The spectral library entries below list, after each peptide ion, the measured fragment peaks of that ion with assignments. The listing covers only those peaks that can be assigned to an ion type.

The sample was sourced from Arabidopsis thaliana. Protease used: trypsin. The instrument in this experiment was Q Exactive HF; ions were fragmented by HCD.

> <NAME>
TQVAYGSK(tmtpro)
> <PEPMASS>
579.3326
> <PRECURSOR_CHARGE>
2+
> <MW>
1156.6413
mz,I,annotation
101.071,0.07,imm(Q)
136.076,0.19,imm(Y)
230.114,1.00,b2+
305.214,0.22,whole tag
329.182,0.26,b3+
451.320,0.58,y1+
538.353,0.13,y2+
595.373,0.39,y3+
758.437,0.21,y4+
829.472,0.16,y5+
Assignment confidence: good

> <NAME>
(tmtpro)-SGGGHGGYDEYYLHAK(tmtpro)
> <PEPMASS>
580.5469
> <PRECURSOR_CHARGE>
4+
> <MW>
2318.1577
mz,I,annotation
110.072,1.00,imm(H)
136.076,0.42,imm(Y)
305.214,0.22,whole tag
330.212,0.11,y3++
350.689,0.09,b5++
407.710,0.11,b7++
451.320,0.39,y1+
522.358,0.31,y2+
546.756,0.26,b9++
563.312,0.28,b4+
611.277,0.28,b10++
659.416,0.12,y3+
692.808,0.09,b11++
Assignment confidence: firm

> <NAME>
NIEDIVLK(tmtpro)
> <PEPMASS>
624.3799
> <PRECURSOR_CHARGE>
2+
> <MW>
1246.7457
mz,I,annotation
102.055,0.19,imm(E)
200.139,0.70,a2+
201.123,0.09,int(DI-CO)
217.082,0.09,int(ED-CO)
228.134,0.27,b2+
229.118,0.06,int(DI)
245.077,0.11,int(ED)
305.214,0.14,whole tag
357.176,0.08,b3+
358.161,0.13,int(IED)
451.319,1.00,y1+
472.204,0.17,b4+
564.403,0.77,y2+
663.471,0.29,y3+
Assignment confidence: firm